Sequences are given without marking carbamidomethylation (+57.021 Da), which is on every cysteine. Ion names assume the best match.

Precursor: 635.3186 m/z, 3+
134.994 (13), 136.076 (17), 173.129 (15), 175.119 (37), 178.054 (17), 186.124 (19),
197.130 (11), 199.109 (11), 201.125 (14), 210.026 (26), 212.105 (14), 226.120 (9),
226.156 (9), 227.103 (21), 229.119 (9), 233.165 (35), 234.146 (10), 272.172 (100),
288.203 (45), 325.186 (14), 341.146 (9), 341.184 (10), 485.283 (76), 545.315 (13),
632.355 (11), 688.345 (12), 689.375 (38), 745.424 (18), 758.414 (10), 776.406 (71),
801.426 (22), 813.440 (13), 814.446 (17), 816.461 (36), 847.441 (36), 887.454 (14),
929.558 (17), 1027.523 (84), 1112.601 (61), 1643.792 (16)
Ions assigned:
175.119  y(1) +R
288.203  y(2) +I
758.414  y(6)
887.454  y(7) +E
1112.601  y(9) +PK
1643.792  y(14)
233.165  a(2)
341.184  int DPK
Proposed sequence: IFSVDDDPKEIQNDIR (90%)
Intensity explained: 22%
Protein match: Low affinity vacuolar monovalent cation/H(+) antiporter (VNX1, P42839)
Location: 37-52
Taxon: Saccharomyces cerevisiae

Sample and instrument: The study's record names Chlamydomonas reinhardtii and Saccharomyces cerevisiae. Conditions of this sample: material: cell lysate; medium: full medium with 2% glucose; extract: GFP-Trap co-immunoprecipitation, on-bead tryptic digest. Protease: trypsin. The measurements were made on Q Exactive HF. The peak lists were processed by MaxQuant, which moves fragments of known charge to their 1+ m/z.